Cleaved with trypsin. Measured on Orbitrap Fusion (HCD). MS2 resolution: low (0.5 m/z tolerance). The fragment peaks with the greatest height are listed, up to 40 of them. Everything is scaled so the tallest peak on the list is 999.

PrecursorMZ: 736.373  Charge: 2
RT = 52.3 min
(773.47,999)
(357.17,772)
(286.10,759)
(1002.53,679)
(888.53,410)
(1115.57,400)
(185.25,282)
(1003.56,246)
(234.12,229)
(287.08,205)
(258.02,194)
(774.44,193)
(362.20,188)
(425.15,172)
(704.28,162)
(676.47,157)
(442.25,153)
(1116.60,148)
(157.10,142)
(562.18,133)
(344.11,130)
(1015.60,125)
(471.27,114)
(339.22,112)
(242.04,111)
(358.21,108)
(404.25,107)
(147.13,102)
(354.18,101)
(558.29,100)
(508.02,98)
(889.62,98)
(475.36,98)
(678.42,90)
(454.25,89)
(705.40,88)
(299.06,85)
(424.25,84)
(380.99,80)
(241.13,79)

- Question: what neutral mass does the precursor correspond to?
  1470.731 Da, obtained as 2 × (m/z − 1.00728).

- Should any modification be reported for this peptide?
  No reportable modification.

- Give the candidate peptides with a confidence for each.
  DGLALNDPNSLQSK (prob. 99%)

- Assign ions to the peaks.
  - y1, 147.13
- y2, 234.12
- y3, 362.20
- y4, 475.36
- y5, 562.18
- y6, 676.47
- y7, 773.47
- y8, 888.53
- y9, 1002.53
- y10, 1115.57
- y10²⁺, 558.29
- b3, 286.10
- b4, 357.17
- y3-H2O, 344.11
- b4-H2O, 339.22
- a3, 258.02
- a5, 442.25
- b4 isotope, 358.21
- y7 isotope, 774.44
- y8 isotope, 889.62
- y9 isotope, 1003.56
- y10 isotope, 1116.60